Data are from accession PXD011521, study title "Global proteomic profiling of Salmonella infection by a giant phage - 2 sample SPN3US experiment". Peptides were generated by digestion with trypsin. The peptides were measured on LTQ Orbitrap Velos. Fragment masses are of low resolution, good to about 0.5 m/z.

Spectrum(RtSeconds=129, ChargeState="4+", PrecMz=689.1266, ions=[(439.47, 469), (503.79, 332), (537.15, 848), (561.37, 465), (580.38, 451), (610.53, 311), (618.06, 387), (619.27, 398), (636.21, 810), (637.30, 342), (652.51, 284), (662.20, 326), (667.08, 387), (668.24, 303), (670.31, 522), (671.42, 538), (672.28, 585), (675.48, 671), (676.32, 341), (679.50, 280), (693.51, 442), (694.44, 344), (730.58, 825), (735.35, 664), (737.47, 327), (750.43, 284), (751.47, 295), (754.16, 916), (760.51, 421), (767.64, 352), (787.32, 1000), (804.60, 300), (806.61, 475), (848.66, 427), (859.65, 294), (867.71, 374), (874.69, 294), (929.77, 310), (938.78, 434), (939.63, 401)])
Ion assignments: 537.15 y4, 636.21 y5, 735.35 y6, 848.66 y7, 767.64 y14++, 874.69 y16++, 580.38 b6, 693.51 b7, 806.61 b8, 439.47 b9++, 867.71 b17++, 859.65 b9-H2O, 637.30 y5 13C
Best match: AGKPLLIIAEDVEGE[+14.0157]ALATLVVNTM[+15.9949]R [0.45]; AGKPLLIIAEDVE[+14.0157]GEALATLVVNTM[+15.9949]R [0.35]
Measured neutral mass: 2752.477 Da